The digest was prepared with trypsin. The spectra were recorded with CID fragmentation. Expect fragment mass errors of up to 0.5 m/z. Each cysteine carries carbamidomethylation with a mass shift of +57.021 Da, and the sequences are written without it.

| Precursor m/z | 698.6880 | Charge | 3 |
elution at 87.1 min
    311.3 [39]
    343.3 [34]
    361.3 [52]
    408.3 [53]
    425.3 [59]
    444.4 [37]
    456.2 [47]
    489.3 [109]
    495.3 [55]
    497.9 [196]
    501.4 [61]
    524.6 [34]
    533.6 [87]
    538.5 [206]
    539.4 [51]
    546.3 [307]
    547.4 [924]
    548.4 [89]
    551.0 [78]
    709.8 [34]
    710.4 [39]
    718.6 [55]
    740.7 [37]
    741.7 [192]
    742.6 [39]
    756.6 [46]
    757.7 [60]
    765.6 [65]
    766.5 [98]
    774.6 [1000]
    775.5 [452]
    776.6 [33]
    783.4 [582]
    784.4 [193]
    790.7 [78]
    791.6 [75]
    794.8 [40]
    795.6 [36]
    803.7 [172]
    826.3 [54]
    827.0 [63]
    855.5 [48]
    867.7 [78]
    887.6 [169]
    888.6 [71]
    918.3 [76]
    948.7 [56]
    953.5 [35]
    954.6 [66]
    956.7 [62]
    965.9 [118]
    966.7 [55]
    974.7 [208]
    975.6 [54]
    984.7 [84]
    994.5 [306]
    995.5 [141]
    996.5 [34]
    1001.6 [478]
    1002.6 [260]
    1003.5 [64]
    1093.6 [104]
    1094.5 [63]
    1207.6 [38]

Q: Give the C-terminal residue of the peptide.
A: That is lysine (K).

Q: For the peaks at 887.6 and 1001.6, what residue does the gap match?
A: A residue mass of 114.0, that of asparagine (N), matches the observed gap of 114.0.

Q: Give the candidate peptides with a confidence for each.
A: HVQSESDPNVNIDIGQTIK
Match probability: 99%

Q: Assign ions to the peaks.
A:
  361.3 y3
  489.3 y4
  546.3 y5
  774.6 y7
  887.6 y8
  444.4 y8^2
  1001.6 y9
  501.4 y9^2
  551.0 y10^2
  757.7 y14^2
  783.4 b7
  994.5 b9
  497.9 b9^2
  1093.6 b10
  547.4 b10^2
  1207.6 b11
  718.6 b13^2
  803.7 b15^2
  974.7 b18^2
  343.3 y3-H2O
  984.7 y9-NH3
  538.5 b10-H2O^2
  775.5 y7 M+1
  784.4 b7 M+1
  888.6 y8 M+1
  995.5 b9 M+1
  1002.6 y9 M+1
  1094.5 b10 M+1

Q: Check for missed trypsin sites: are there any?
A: No site was missed.